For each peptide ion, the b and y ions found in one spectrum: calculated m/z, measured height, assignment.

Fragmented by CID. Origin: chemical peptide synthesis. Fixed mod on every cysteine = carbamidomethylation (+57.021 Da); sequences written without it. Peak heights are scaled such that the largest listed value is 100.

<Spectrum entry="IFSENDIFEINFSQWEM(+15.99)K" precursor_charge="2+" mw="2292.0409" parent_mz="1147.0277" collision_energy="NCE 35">
<x>423.191 477.234 591.277 609.270 706.304 737.329 737.837 819.388 824.361 966.457 971.429 973.435 1016.951 1085.472 1090.486 1095.499 1198.556 1208.583 1322.626 1327.599 1469.695 1474.667 1556.727 1587.751 1684.785 1702.778 1816.821 1870.865 1999.907</x>
<intensity>6 1 3 17 9 7 3 10 34 8 25 3 9 100 4 18 33 23 6 39 14 55 3 10 6 5 3 5 3</intensity>
<label>"y3+" "b4+" "b5+" "y4+" "b6+" "y5+" "y11++" "b7+" "y6+" "b8+" "y7+" "y15++" "y16++" "y8+" "y17++" "b9+" "y9+" "b10+" "b11+" "y10+" "b12+" "y11+" "b13+" "y12+" "b14+" "y13+" "y14+" "b15+" "b16+"</label>
</Spectrum>

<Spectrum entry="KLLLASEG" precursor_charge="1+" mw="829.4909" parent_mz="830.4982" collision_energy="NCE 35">
<x>292.114 355.270 363.151 468.354 476.235 539.392 589.319 626.424 702.403 755.466</x>
<intensity>2 10 2 30 6 63 8 34 10 100</intensity>
<label>"y3+" "b3+" "y4+" "b4+" "y5+" "b5+" "y6+" "b6+" "y7+" "b7+"</label>
</Spectrum>

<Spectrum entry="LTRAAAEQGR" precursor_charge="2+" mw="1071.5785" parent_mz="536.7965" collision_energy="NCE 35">
<x>175.119 215.139 232.140 280.643 360.199 371.240 421.230 429.731 442.277 480.254 489.242 513.314 560.279 584.352 631.316 702.353 713.394 841.453 898.474</x>
<intensity>8 4 2 70 69 16 7 17 3 11 18 19 21 17 26 66 100 44 20</intensity>
<label>"y1+" "b2+" "y2+" "y5++" "y3+" "b3+" "b8++" "y8++" "b4+" "y9++" "y4+" "b5+" "y5+" "b6+" "y6+" "y7+" "b7+" "b8+" "b9+"</label>
</Spectrum>

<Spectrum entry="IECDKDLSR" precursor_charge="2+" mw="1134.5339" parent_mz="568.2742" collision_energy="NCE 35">
<x>175.119 243.134 262.151 309.682 375.235 403.165 447.211 490.262 511.732 518.192 618.357 646.286 733.384 761.313 874.398 893.415 961.430 1022.457</x>
<intensity>3 10 4 2 34 5 100 21 36 7 26 3 21 20 3 43 2 4</intensity>
<label>"y1+" "b2+" "y2+" "y5++" "y3+" "b3+" "y7++" "y4+" "y8++" "b4+" "y5+" "b5+" "y6+" "b6+" "b7+" "y7+" "b8+" "y8+"</label>
</Spectrum>

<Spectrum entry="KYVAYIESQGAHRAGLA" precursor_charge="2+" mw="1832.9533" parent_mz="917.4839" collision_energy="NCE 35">
<x>292.166 391.234 462.271 477.750 487.299 548.778 605.809 624.358 625.334 686.852 695.395 722.371 738.419 752.416 771.905 787.907 816.418 853.436 867.461 872.960 880.475 954.493 967.507 1082.552 1096.549 1139.573 1209.633 1210.610 1347.669 1372.697 1443.734 1542.802 1705.866</x>
<intensity>2 5 11 2 24 2 3 37 26 4 16 11 29 100 24 36 33 44 29 95 17 7 65 18 72 7 57 39 22 39 30 6 2</intensity>
<label>"b2+" "b3+" "b4+" "b8++" "y5+" "y11++" "b11++" "y6+" "b5+" "y13++" "y7+" "y14++" "b6+" "y8+" "y15++" "b14++" "b15++" "y16++" "b7+" "b16++" "y9+" "b8+" "y10+" "b9+" "y11+" "b10+" "y12+" "b11+" "b12+" "y13+" "y14+" "y15+" "y16+"</label>
</Spectrum>

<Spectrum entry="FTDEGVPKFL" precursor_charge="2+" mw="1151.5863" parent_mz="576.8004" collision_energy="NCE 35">
<x>249.123 279.170 302.197 364.150 407.265 493.193 503.266 504.318 511.253 550.214 603.386 649.283 660.408 746.336 789.451 874.430 904.477 1005.525 1021.499</x>
<intensity>6 4 1 4 4 8 3 100 10 3 6 37 17 2 5 4 19 2 3</intensity>
<label>"b2+" "y2+" "y5++" "b3+" "y3+" "b4+" "y9++" "y4+" "b9++" "b5+" "y5+" "b6+" "y6+" "b7+" "y7+" "b8+" "y8+" "y9+" "b9+"</label>
</Spectrum>

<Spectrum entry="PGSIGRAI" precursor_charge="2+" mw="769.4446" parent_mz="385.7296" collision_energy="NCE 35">
<x>132.102 155.081 203.139 242.114 284.664 308.692 320.182 337.203 355.198 359.240 416.262 529.346 568.320 616.378 639.357 673.399</x>
<intensity>3 24 2 20 4 12 16 23 21 3 100 22 2 50 4 45</intensity>
<label>"y1+" "b2+" "y2+" "b3+" "b6++" "y6++" "b7++" "y7++" "b4+" "y3+" "y4+" "y5+" "b6+" "y6+" "b7+" "y7+"</label>
</Spectrum>

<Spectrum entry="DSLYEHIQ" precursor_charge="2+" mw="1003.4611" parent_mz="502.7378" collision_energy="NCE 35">
<x>147.076 203.066 260.160 263.635 316.150 345.166 397.219 401.708 429.703 445.224 479.214 526.262 608.256 689.325 745.315 802.409 858.399</x>
<intensity>2 10 4 3 13 4 17 32 2 12 23 47 7 100 4 32 13</intensity>
<label>"y1+" "b2+" "y2+" "y4++" "b3+" "y5++" "y3+" "y6++" "b7++" "y7++" "b4+" "y4+" "b5+" "y5+" "b6+" "y6+" "b7+"</label>
</Spectrum>

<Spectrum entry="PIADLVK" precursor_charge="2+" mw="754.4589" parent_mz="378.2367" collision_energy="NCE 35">
<x>147.113 211.144 246.181 282.181 359.265 397.208 474.292 510.292 545.329 609.361 658.413</x>
<intensity>10 29 3 5 25 21 4 9 100 10 23</intensity>
<label>"y1+" "b2+" "y2+" "b3+" "y3+" "b4+" "y4+" "b5+" "y5+" "b6+" "y6+"</label>
</Spectrum>

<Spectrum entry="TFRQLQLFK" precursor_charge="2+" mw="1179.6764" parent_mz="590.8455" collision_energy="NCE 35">
<x>249.123 294.181 387.716 388.737 405.224 407.265 444.259 466.787 517.793 533.283 535.324 540.322 646.367 648.408 774.426 776.466 887.510 932.568 1034.578</x>
<intensity>3 33 6 4 9 23 8 6 8 6 13 4 16 6 55 10 100 6 76</intensity>
<label>"b2+" "y2+" "b6++" "y6++" "b3+" "y3+" "b7++" "y7++" "b8++" "b4+" "y4+" "y8++" "b5+" "y5+" "b6+" "y6+" "b7+" "y7+" "b8+"</label>
</Spectrum>

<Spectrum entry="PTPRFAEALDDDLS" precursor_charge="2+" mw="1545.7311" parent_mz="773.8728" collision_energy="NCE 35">
<x>435.727 452.262 492.269 549.783 564.215 599.330 607.296 626.296 664.810 670.367 674.823 677.299 721.352 725.346 748.336 799.410 870.447 877.379 983.531 1098.558 1213.585 1328.612 1348.638</x>
<intensity>2 2 3 8 2 4 12 2 100 11 22 5 26 1 4 17 16 2 24 11 4 9 9</intensity>
<label>"b8++" "b4+" "b9++" "b10++" "y5+" "b5+" "b11++" "y11++" "b12++" "b6+" "y12++" "y6+" "b13++" "y13++" "y7+" "b7+" "b8+" "y8+" "b9+" "b10+" "b11+" "b12+" "y12+"</label>
</Spectrum>

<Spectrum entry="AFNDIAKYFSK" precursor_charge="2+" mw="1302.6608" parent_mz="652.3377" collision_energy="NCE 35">
<x>219.113 234.145 333.156 381.213 428.750 448.183 462.235 486.263 543.285 544.277 561.267 579.285 616.819 632.304 672.372 743.409 760.399 856.493 923.462 971.520 1070.531 1085.563 1157.563</x>
<intensity>9 12 5 16 6 33 2 4 81 58 13 2 41 10 27 100 3 42 17 31 22 39 12</intensity>
<label>"b2+" "y2+" "b3+" "y3+" "y7++" "b4+" "b8++" "y8++" "y9++" "y4+" "b5+" "b10++" "y10++" "b6+" "y5+" "y6+" "b7+" "y7+" "b8+" "y8+" "b9+" "y9+" "b10+"</label>
</Spectrum>

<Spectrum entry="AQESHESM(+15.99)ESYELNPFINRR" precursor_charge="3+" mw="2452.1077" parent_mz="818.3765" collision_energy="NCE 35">
<x>401.738 515.301 553.237 682.279 705.415 769.311 802.468 842.909 886.425 950.947 1019.476 1045.389 1062.992 1127.513</x>
<intensity>12 19 12 25 44 19 12 6 81 69 62 12 81 100</intensity>
<label>"y6++" "y8++" "b5+" "b6+" "y5+" "b7+" "y6+" "y13++" "y14++" "y15++" "y16++" "b9+" "y17++" "y18++"</label>
</Spectrum>

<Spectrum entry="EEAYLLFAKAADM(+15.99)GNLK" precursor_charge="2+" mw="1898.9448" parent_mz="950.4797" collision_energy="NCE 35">
<x>431.261 493.193 578.297 591.303 606.277 647.845 693.324 704.387 719.361 764.361 785.919 820.885 821.437 835.398 866.429 877.427 885.958 937.467 963.493 1034.530 1065.562 1136.599 1181.598 1207.636 1294.682 1322.663 1407.766 1753.847</x>
<intensity>4 2 66 2 4 4 11 4 11 15 6 2 17 38 11 9 11 15 17 28 4 13 43 11 26 100 9 4</intensity>
<label>"y4+" "b4+" "y5+" "y11++" "b5+" "y12++" "y6+" "y13++" "b6+" "y7+" "y14++" "b15++" "y15++" "y8+" "b7+" "b16++" "y16++" "b8+" "y9+" "y10+" "b9+" "b10+" "y11+" "b11+" "y12+" "b12+" "y13+" "b16+"</label>
</Spectrum>